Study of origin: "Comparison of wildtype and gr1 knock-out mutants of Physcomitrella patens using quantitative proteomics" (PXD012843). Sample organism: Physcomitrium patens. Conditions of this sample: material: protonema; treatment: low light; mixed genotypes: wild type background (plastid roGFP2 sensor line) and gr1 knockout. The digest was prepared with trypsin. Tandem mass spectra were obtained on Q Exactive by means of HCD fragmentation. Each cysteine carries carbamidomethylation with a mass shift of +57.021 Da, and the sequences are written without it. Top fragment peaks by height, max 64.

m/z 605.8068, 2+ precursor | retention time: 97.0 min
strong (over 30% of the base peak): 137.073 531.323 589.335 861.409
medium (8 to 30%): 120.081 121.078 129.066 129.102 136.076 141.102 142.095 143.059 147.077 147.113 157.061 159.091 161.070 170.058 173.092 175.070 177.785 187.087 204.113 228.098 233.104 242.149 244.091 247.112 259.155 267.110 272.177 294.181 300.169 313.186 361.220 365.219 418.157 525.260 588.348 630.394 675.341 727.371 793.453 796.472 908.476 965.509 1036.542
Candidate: SSAGDYVAVVSR
Assignment confidence: 99%
Precursor mass error: +0.1 ppm; Protein match: Photosynthesis system II assembly factor Ycf48/Hcf136-like domain-containing protein (LOC112286327, A9RRW8); Taxon: Physcomitrium patens
Fragment matches: 136.076 = immonium Y; 147.077 = a2; 157.061 = b2-H2O; 175.070 = b2; 228.098 = b3-H2O; 244.091 = int(AGD); 361.220 = y3; 418.157 = b5; 531.323 = y5; 630.394 = y6; 793.453 = y7; 908.476 = y8; 965.509 = y9; 1036.542 = y10